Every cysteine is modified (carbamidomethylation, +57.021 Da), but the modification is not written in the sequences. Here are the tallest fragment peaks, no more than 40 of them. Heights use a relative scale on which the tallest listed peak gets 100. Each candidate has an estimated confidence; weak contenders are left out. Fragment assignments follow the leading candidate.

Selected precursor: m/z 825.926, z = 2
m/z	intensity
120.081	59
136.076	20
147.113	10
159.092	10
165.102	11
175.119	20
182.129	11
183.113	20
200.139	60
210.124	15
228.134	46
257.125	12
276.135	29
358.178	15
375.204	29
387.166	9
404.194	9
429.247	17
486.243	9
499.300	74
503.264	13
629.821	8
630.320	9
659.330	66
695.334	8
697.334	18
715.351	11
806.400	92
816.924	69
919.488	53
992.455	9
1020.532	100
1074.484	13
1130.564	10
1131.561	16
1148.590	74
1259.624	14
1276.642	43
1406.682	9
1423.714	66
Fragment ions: 175.12 y(1) +R | 499.30 y(5) | 659.33 y(6) +C | 806.40 y(7) +F | 919.49 y(8) +L | 1020.53 y(9) +T | 1148.59 y(10) +Q | 1276.64 y(11) +Q | 1423.71 y(12) +F | 228.13 b(2) +QV | 375.20 b(3) +F | 503.26 b(4) +Q | 1131.56 y(10)-NH3 | 1259.62 y(11)-NH3 | 629.82 y(11)-H2O++ | 630.32 y(11)-NH3++ | 1406.68 y(12)-NH3 | 210.12 b(2)-H2O | 358.18 b(3)-NH3 | 200.14 a(2) | 816.92 precursor-H2O++ | 257.13 internal QQ | 276.14 internal FQ | 404.19 internal FQQ | 120.08 imm(F)
Suggested sequence: QVFQQTLFCPGGLR (very high, 99%)
PTMs: only the fixed ones | Theoretical neutral mass: 1649.8348 Da | Bonds covered: 9 of 13 | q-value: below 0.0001 | Protein's organism: Mus musculus | Order not shown by the fragments: Q1-V2, P10-L13

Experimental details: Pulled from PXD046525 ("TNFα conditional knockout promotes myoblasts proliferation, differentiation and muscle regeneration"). The sample under study is from Mus musculus. Sample conditions: material: primary myoblasts; genotype: floxed control (Tnf flox); time: 2 days differentiation; extract: cytoplasmic protein fraction. The peptides result from digestion with trypsin. Instrument used: Orbitrap Exploris 480. Fragmentation used: HCD.